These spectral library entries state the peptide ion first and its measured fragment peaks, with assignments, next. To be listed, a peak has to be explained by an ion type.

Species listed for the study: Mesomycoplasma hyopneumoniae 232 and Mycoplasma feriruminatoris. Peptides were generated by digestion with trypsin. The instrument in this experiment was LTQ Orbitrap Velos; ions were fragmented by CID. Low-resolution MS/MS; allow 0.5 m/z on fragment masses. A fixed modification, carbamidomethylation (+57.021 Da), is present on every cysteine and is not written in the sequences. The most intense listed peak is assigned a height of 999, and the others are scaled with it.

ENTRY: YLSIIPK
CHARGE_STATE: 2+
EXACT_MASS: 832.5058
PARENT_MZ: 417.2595
#Product m/z|Abund|Annotation
147.1|24|y1+
226.1|23|y2-H2O+
244.1|84|y2+
249.2|464|a2+
277.1|225|b2+
346.2|23|b3-H2O+
357.2|47|y3+
364.2|44|b3+
459.3|30|b4-H2O+
470.4|46|y4+
539.4|45|y5-H2O+
557.4|999|y5+
558.4|155|y5+ isotope
572.4|39|b5-H2O+
590.4|21|b5+
652.5|22|y6-H2O+
670.5|63|y6+
//
Conf.: very strong, 99%

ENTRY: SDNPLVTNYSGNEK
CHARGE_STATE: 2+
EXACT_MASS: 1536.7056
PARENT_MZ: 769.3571
#Product m/z|Abund|Annotation
447.3|74|y4+
510.3|116|b5-NH3+
527.3|90|b5+
534.3|135|y5+
609.3|203|b6-NH3+
610.4|61|b6-NH3+ isotope
611.3|295|y11++
626.3|280|b6+
627.4|73|b6+ isotope
668.5|128|y12++
697.4|184|y6+
698.4|98|y6+ isotope
709.5|57|b7-H2O+
726.2|100|y13++
727.3|113|b7+
811.4|259|y7+
812.4|59|y7+ isotope
895.5|77|y8-NH3+
912.5|999|y8+
913.5|319|y8+ isotope
1004.6|50|b9+
1011.5|330|y9+
1012.5|98|y9+ isotope
1221.7|179|y11+
1222.7|84|y11+ isotope
//
Conf.: very strong, 99%

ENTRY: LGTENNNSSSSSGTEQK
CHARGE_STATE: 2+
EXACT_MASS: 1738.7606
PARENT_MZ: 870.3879
#Product m/z|Abund|Annotation
275.1|96|y2+
386.2|166|y3-H2O+
505.3|120|y4+
562.2|477|y5+
563.3|89|y5+ isotope
612.2|180|b6-NH3+
649.3|529|y6+
650.4|116|y6+ isotope
718.4|92|y7-H2O+
726.3|157|b7-NH3+
736.4|619|y7+
737.4|150|y7+ isotope
743.3|87|b7+
812.3|116|b8-H2O+
813.4|277|b8-NH3+
814.4|110|b8-NH3+ isotope
823.4|923|y8+
824.4|176|y8+ isotope
830.5|131|b8+
910.4|839|y9+
911.4|210|y9+ isotope
917.4|84|b9+
979.5|89|y10-H2O+
997.4|999|y10+
998.4|388|y10+ isotope
1094.5|120|y11-NH3+
1111.5|693|y11+
1112.6|340|y11+ isotope
1225.6|446|y12+
1226.5|174|y12+ isotope
1322.5|114|y13-NH3+
1339.6|322|y13+
1340.7|200|y13+ isotope
//
Conf.: very strong, 99%

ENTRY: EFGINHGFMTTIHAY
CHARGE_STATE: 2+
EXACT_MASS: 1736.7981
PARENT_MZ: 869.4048
#Product m/z|Abund|Annotation
390.1|296|y3+
604.3|116|y5+
646.4|117|y11++
680.3|98|b6-H2O+
698.3|140|b6+
705.3|140|y6+
706.3|84|y6+ isotope
731.4|190|y13++
734.5|999|b13-H2O++
737.3|125|b7-H2O+
738.2|72|b7-H2O+ isotope
743.5|759|b13++
770.0|604|b14-H2O++
779.0|699|b14++
805.0|136|y14++
836.3|184|y7+
837.4|122|y7+ isotope
884.3|86|b8-H2O+
902.4|119|b8+
983.5|90|y8+
1015.5|85|b9-H2O+
1033.4|126|b9+
1040.5|365|y9+
1041.5|174|y9+ isotope
1116.5|115|b10-H2O+
1134.6|72|b10+
1177.6|250|y10+
1178.6|81|y10+ isotope
1217.5|70|b11-H2O+
1218.6|72|b11-NH3+
1235.6|85|b11+
1291.6|115|y11+
1330.6|525|b12-H2O+
1331.7|273|b12-H2O+ isotope
1348.6|410|b12+
1349.6|246|b12+ isotope
//
Conf.: very strong, 99%

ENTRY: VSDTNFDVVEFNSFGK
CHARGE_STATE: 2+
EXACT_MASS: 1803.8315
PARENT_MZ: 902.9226
#Product m/z|Abund|Annotation
403.2|52|b4+
438.2|143|y4+
500.2|71|b5-NH3+
517.3|86|b5+
552.3|152|y5+
647.3|178|b6-NH3+
648.1|61|b6-NH3+ isotope
664.3|160|b6+
699.3|398|y6+
700.4|228|y6+ isotope
761.4|109|b7-H2O+
762.3|157|b7-NH3+
779.3|175|b7+
811.4|85|y7-NH3+
828.4|999|y7+
829.4|608|y7+ isotope
844.5|119|y15-H2O++
860.4|164|b8-H2O+
861.4|243|b8-NH3+
862.4|75|b8-NH3+ isotope
927.5|923|y8+
928.5|505|y8+ isotope
959.5|120|b9-H2O+
977.4|231|b9+
978.4|87|b9+ isotope
1026.6|326|y9+
1027.6|247|y9+ isotope
1088.5|62|b10-H2O+
1106.6|123|b10+
1107.6|77|b10+ isotope
1124.7|60|y10-NH3+
1141.6|667|y10+
1142.6|448|y10+ isotope
1235.6|62|b11-H2O+
1253.7|97|b11+
1288.7|280|y11+
1289.7|212|y11+ isotope
1402.8|114|y12+
1403.7|101|y12+ isotope
//
Conf.: very strong, 99%